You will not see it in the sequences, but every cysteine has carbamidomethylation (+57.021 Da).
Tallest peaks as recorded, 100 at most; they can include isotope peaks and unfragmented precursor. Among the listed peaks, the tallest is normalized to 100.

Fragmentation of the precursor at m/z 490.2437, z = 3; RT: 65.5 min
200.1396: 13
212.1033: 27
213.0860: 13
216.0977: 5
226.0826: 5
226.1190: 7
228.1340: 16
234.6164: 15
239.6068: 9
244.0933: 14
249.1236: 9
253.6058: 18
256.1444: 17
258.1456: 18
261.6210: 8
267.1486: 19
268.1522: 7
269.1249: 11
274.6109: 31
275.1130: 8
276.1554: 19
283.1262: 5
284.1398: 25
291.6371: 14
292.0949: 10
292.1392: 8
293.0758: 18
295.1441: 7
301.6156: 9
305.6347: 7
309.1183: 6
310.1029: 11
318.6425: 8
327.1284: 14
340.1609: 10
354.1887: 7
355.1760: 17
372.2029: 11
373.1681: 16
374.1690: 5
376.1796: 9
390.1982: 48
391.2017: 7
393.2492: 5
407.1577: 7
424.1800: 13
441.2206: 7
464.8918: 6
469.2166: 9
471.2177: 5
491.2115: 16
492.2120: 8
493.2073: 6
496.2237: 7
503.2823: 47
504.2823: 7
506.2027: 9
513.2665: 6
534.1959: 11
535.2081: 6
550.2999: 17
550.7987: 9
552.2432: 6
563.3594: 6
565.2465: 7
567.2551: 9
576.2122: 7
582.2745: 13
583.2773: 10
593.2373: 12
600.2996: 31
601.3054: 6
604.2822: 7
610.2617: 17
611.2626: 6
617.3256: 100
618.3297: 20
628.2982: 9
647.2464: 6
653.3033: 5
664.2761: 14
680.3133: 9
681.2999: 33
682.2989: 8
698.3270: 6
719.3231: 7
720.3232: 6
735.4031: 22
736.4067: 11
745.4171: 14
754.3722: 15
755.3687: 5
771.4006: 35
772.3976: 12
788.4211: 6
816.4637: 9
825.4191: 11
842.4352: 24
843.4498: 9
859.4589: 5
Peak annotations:
  276.16 y2
  390.20 y3
  503.28 y4
  617.33 y5
  788.42 y6
  859.46 y7
  212.10 b2
  327.13 b3
  424.18 b4
  610.26 b5
  681.30 b6
  258.15 y2-H2O
  373.17 y3-NH3
  600.30 y5-NH3
  771.40 y6-NH3
  842.44 y7-NH3
  309.12 b3-H2O
  310.10 b3-NH3
  407.16 b4-NH3
  593.24 b5-NH3
  664.28 b6-NH3
  653.30 b11-NH3 2+
  200.14 int NL-CO
  213.09 int PD
  216.10 int NE-CO
  226.08 int NE-H2O
  228.13 int NL
  244.09 int NE
  256.14 int PW-CO
  284.14 int PW
  355.18 int PWA
  471.22 int NLNE
  567.26 int PDPWA
  374.17 y3-NH3 iso1
  391.20 y3 iso1
  504.28 y4 iso1
  601.31 y5-NH3 iso1
  611.26 b5 iso1
  618.33 y5 iso1
  682.30 b6 iso1
  772.40 y6-NH3 iso1
Interpretation: NPDPWAK[+43.0058]NLNEK
Estimated confidence: high, 90%
Modifications: carbamylation on K7; Molecular formula: C64H97N19O21; Calculated mass: 1467.7106 Da; Mass error: -0.9 ppm; Matched intensity: 55%; Backbone bonds with an ion: 9 of 11; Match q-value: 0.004; From protein: Serotransferrin (TF, P02787); Protein positions: 565-576; Species: Homo sapiens; Measured neutral mass: 1467.709 Da; Order taken from the database: N1-P2, E11-K12

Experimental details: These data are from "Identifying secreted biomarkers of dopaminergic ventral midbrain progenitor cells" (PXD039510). Origin (species): Homo sapiens. Conditions of this sample: method: label-free LC-MS/MS, Q Exactive HF-X. Proteins were digested with trypsin. MS2 fragmentation method: HCD.